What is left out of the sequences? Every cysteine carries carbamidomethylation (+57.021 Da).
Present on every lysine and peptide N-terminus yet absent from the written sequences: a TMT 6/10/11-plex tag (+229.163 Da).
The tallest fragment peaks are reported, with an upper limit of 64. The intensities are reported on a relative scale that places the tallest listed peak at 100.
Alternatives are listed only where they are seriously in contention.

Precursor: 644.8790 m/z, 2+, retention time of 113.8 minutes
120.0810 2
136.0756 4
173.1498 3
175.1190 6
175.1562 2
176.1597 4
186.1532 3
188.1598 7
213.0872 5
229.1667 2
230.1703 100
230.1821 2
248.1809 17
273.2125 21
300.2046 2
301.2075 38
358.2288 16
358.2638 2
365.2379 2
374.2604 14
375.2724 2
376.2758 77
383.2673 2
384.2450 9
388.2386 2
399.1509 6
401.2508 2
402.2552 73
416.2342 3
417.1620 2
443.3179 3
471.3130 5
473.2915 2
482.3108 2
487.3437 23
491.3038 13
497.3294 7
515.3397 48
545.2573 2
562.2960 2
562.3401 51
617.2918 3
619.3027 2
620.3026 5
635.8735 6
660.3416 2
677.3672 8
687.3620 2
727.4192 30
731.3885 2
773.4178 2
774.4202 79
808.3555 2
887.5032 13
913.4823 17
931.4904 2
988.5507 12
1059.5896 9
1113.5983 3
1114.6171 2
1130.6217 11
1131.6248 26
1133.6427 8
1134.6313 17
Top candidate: ATLPDADK
ID confidence: 99%
Molecular formula: C51[13C]8H99N11[15N]2O18; Matched intensity: 77%; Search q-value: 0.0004; Observed mass: 1287.743 Da
What each peak is:
120.0810 2 none
136.0756 4 none
173.1498 3 none
175.1190 6 none
175.1562 2 none
176.1597 4 none
186.1532 3 none
188.1598 7 none
213.0872 5 internal PD
229.1667 2 none
230.1703 100 tag ion
230.1821 2 none
248.1809 17 none
273.2125 21 a1
300.2046 2 none
301.2075 38 b1
358.2288 16 none
358.2638 2 y1-H2O
365.2379 2 none
374.2604 14 a2
375.2724 2 none
376.2758 77 y1
383.2673 2 none
384.2450 9 b2-H2O
388.2386 2 none
399.1509 6 internal PDAD
401.2508 2 none
402.2552 73 b2
416.2342 3 none
417.1620 2 none
443.3179 3 none
471.3130 5 none
473.2915 2 y2-H2O
482.3108 2 none
487.3437 23 a3
491.3038 13 y2
497.3294 7 b3-H2O
515.3397 48 b3
545.2573 2 none
562.2960 2 none
562.3401 51 y3
617.2918 3 none
619.3027 2 none
620.3026 5 none
635.8735 6 precursor-H2O^2
660.3416 2 y4-NH3
677.3672 8 y4
687.3620 2 none
727.4192 30 b5
731.3885 2 none
773.4178 2 none
774.4202 79 y5
808.3555 2 none
887.5032 13 y6
913.4823 17 b7
931.4904 2 none
988.5507 12 y7
1059.5896 9 none
1113.5983 3 none
1114.6171 2 none
1130.6217 11 none
1131.6248 26 none
1133.6427 8 none
1134.6313 17 none

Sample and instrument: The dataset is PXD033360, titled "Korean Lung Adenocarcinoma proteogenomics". The sample was obtained from Homo sapiens. Digested with trypsin. Acquisition details: instrument Q Exactive, fragmentation HCD.